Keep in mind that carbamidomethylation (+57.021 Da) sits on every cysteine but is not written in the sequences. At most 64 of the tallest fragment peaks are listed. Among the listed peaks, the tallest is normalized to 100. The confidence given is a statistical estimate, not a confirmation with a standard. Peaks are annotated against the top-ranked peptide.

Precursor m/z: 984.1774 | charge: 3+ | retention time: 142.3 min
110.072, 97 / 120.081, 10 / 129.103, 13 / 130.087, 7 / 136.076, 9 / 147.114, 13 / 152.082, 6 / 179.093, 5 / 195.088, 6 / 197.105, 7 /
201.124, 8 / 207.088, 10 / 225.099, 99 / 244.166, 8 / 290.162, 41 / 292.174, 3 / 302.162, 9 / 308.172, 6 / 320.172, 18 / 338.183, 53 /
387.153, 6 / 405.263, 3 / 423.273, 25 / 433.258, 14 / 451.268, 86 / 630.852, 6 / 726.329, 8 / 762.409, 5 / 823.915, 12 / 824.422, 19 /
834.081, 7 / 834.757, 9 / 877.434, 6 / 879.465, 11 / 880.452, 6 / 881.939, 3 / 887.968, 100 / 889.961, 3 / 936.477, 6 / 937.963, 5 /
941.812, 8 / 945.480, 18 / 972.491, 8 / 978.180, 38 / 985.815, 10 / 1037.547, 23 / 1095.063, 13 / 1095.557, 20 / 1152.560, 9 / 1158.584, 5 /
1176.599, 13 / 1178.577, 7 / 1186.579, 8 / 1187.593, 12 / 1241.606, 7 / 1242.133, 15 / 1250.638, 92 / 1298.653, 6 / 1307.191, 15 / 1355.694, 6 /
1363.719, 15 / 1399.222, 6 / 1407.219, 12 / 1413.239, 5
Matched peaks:
| m/z | ion |
|---|---|
| 147.114 | y1+ |
| 887.968 | y15++ |
| 945.480 | y16++ |
| 1037.547 | y18++ |
| 1095.063 | y19++ |
| 1152.560 | y20++ |
| 1250.638 | y22++ |
| 1307.191 | y23++ |
| 1363.719 | y24++ |
| 1407.219 | y25++ |
| 225.099 | b2+ |
| 338.183 | b3+ |
| 451.268 | b4+ |
| 762.409 | b7+ |
| 877.434 | b8+ |
| 1176.599 | b11+ |
| 129.103 | y1-H2O+ |
| 130.087 | y1-NH3+ |
| 201.124 | y2-NH3+ |
| 879.465 | y15-NH3++ |
| 936.477 | y16-H2O++ |
| 1241.606 | y22-H2O++ |
| 1298.653 | y23-NH3++ |
| 207.088 | b2-H2O+ |
| 320.172 | b3-H2O+ |
| 433.258 | b4-H2O+ |
| 1158.584 | b11-H2O+ |
| 1178.577 | b21-NH3++ |
| 1242.133 | b22-H2O++ |
| 197.105 | a2+ |
| 423.273 | a4+ |
| 978.180 | precursor-H2O+++ |
| 387.153 | internal-EEQ |
| 110.072 | immonium H |
| 1095.557 | y19++ isotope |
Suggested sequence: HSLLPVDDAIN[Deamidated]GLSEEQRQLRQTMAK
Certainty: 90%
Calculated monoisotopic mass: 2949.4978 Da
Precursor error: +4.3 ppm
Share of listed intensity explained: 78%
Bond coverage: 10 of 25
Residues whose order the peaks leave open: P5-V6, A9-I10, G12-A25

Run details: Sample species: Homo sapiens. Conditions of this sample: method: Q Exactive, LC-MS/MS. The data were collected using HCD fragmentation.